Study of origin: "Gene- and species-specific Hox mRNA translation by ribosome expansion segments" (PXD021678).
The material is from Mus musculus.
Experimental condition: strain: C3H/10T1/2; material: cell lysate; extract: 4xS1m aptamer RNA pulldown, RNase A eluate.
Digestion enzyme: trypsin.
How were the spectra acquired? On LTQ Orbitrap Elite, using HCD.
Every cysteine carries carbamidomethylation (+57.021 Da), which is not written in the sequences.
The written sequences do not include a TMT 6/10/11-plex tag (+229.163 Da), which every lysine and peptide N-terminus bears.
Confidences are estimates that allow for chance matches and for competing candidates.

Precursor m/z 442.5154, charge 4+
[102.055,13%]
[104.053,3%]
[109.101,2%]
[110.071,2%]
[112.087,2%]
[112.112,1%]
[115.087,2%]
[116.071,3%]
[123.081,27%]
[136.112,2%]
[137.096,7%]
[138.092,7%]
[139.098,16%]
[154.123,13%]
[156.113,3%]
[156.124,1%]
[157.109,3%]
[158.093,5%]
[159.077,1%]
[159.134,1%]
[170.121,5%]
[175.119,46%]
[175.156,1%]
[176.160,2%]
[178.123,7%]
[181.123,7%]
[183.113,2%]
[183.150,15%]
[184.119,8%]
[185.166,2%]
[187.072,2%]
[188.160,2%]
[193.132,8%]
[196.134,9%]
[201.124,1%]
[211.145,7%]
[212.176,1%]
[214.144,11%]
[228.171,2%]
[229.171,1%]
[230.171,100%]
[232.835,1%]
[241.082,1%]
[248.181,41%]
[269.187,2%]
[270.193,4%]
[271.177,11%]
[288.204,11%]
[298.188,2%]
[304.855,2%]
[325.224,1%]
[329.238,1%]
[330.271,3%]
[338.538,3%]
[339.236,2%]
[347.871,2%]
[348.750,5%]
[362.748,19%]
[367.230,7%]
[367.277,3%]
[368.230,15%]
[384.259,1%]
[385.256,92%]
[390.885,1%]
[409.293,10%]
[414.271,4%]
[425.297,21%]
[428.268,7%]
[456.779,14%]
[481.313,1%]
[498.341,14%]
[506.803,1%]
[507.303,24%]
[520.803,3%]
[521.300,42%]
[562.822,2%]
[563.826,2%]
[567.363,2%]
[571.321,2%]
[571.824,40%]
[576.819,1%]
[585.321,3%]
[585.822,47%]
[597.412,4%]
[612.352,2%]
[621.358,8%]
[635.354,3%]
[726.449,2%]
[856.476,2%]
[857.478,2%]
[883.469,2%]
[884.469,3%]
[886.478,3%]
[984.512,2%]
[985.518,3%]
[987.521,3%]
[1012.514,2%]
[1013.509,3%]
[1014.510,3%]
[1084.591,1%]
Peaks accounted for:
102.055,imm E
104.053,imm M
110.071,imm H
112.087,imm R-NH3
157.109,y1-H2O
158.093,y1-NH3
159.077,internal GE-CO
175.119,y1
183.150,internal IP-CO
184.119,b1^2+
187.072,internal GE
193.132,y3^2+
211.145,internal IP
230.171,intact tag
270.193,y2-H2O
271.177,y2-NH3
288.204,y2
304.855,b4^3+
339.236,a1
347.871,b5^3+
362.748,b2^2+
367.230,b1
368.230,y3-NH3
385.256,y3
390.885,b6^3+
428.268,b3^2+
456.779,b4^2+
481.313,y4-NH3
498.341,y4
521.300,b5^2+
576.819,b6-H2O^2+
585.822,b6^2+
597.412,y5
635.354,b7^2+
726.449,y6
Possible peptides:
1) HKMGEEVIPLR 99%
Precursor mass error: +2.6 ppm | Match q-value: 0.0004 | Precursor neutral mass: 1766.032 Da